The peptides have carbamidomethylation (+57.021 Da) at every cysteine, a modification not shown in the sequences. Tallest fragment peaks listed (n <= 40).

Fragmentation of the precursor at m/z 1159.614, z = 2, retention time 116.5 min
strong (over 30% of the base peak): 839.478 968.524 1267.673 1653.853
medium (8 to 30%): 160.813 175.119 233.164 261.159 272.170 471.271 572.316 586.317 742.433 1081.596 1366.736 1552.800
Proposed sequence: FLLSGFTGEVWLEPGITPGAAR
Estimated probability: 99%
Not ruled out: -
PTMs: none; Elemental formula: C109H164N26O30; Intensity explained: 90%; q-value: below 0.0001; Neutral mass: 2317.213 Da
Explained peaks: y1 175.119; y5 471.271; y6 572.316; y8 742.433; y9 839.478; y10 968.524; y11 1081.596; y12 1267.673; y13 1366.736; y15 1552.800; y16 1653.853; b2 261.159; a2 233.164

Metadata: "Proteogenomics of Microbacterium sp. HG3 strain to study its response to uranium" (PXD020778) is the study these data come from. The sample was taken from Microbacterium sp. Conditions of this sample: strain: HG3. For digestion, trypsin was used. Instrument = Q Exactive HF.